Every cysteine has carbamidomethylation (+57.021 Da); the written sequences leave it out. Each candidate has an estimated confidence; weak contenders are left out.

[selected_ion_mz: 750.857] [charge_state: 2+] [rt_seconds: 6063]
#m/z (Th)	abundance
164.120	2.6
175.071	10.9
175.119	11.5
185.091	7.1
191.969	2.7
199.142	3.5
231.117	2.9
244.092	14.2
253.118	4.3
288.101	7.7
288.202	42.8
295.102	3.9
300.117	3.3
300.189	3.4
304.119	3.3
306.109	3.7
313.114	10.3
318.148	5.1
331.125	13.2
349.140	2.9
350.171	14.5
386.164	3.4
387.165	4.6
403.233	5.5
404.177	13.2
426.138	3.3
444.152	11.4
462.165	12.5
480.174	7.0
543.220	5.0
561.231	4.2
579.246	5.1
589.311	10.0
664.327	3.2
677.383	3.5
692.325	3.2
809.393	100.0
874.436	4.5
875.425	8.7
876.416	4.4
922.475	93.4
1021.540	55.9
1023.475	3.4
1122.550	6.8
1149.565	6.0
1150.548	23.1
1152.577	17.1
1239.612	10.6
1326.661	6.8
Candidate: SSSSMVLGYWDIR (99%)
Chemical formula: C66H101N17O21S
Neutral mass: 1499.699 Da
Residues the ladder does not order: G8-Y9
Identified fragments: y1 at 175.119 | y2 at 288.202 | y3 at 403.233 | y4 at 589.311 | y6 at 809.393 | y7 at 922.475 | y8 at 1021.540 | y9 at 1152.577 | y10 at 1239.612 | y11 at 1326.661 | b2 at 175.071 | b4 at 349.140 | b5 at 480.174 | b6 at 579.246 | b7 at 692.325 | b3-H2O at 244.092 | b4-H2O at 331.125 | b5-H2O at 462.165 | b6-H2O at 561.231 | internal-MV at 231.117 | internal-SSM-H2O at 288.101 | internal-SSM at 306.109 | internal-SMV at 318.148

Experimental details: Species sampled: Cricetulus griseus. Sample conditions: strain: CHO-K1 (monoclonal antibody producing); material: cells; medium: SFM-II; treatment: 37 °C (no shift). Proteolytic enzyme: trypsin. MS2 spectra: HCD, acquired on Orbitrap Eclipse.